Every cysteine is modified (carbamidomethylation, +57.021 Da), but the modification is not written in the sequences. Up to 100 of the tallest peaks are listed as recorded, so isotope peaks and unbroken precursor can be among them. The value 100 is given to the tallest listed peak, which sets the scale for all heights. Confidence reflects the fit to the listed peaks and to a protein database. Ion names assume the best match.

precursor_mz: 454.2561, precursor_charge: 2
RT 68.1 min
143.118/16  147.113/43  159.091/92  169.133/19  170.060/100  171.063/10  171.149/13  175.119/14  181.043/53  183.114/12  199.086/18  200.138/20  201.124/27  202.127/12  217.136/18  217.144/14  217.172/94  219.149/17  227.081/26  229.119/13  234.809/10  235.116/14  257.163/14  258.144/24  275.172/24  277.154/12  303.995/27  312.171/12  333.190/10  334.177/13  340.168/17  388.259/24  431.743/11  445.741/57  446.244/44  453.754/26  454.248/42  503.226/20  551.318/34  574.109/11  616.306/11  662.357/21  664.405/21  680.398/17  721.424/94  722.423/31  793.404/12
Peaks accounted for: 147.113 is y1 +K | 275.172 is y2 +Q | 388.259 is y3 +L | 551.318 is y4 +Y | 664.405 is y5 +L | 721.424 is y6 +G | 257.163 is y2-H2O | 258.144 is y2-NH3 | 445.741 is parent-NH3++ | 334.177 is internal GLY | 159.091 is imm. W | 446.244 is parent-NH3++ iso1 | 722.423 is y6 iso1
Possible identities:
- WGLYLQK - high
Formula: C45H66N10O10; Monoisotopic mass: 906.4963 Da; Error: +1.4 ppm; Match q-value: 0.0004; Organism: Bos taurus; Measured neutral mass: 906.498 Da

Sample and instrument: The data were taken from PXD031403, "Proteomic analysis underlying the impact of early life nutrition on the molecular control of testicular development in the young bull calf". Sample origin: Bos taurus. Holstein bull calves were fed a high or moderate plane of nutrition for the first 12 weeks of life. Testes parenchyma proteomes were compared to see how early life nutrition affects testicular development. The sample: material: testes parenchyma. The proteins had been digested by trypsin. Spectra were acquired by HCD fragmentation; the instrument was Q Exactive.